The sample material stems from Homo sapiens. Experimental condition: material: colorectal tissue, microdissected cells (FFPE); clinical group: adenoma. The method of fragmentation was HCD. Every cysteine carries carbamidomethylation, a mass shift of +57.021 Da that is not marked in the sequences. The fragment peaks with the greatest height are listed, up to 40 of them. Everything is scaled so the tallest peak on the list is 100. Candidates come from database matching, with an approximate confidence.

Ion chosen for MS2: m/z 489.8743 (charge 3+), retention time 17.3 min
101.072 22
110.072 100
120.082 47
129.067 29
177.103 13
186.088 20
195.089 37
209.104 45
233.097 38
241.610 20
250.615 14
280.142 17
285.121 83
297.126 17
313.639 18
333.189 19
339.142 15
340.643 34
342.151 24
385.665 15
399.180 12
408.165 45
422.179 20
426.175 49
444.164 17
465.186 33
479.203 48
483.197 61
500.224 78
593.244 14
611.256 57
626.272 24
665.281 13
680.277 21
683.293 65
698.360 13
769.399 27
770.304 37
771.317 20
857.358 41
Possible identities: {"HGSGSGQSSGFGHHE": 0.99}
Chemical formula: C59H82N22O23
Cleavages seen: 11 of 14
From protein: Hornerin (HRNR, Q86YZ3)
Organism: Homo sapiens
Observed mass: 1466.601 Da
Order not shown by the fragments: H1-G2, S3-G4, H14-E15
Assigned peaks: 101.072 -> imm(Q), 110.072 -> imm(H), 120.082 -> imm(F), 186.088 -> internal-GQ, 195.089 -> b2+, 233.097 -> b6-H2O++, 285.121 -> y2+, 297.126 -> b7-H2O++, 313.639 -> y5++, 339.142 -> b4+, 340.643 -> b8-H2O++, 342.151 -> y6++, 385.665 -> y7++, 399.180 -> internal-GFGH, 408.165 -> b5-H2O+, 422.179 -> y3+, 426.175 -> b5+, 465.186 -> b6-H2O+, 479.203 -> y4+, 483.197 -> b6+, 593.244 -> b7-H2O+, 611.256 -> b7+, 626.272 -> y5+, 665.281 -> y6-H2O+, 680.277 -> b8-H2O+, 683.293 -> y6+, 857.358 -> y8+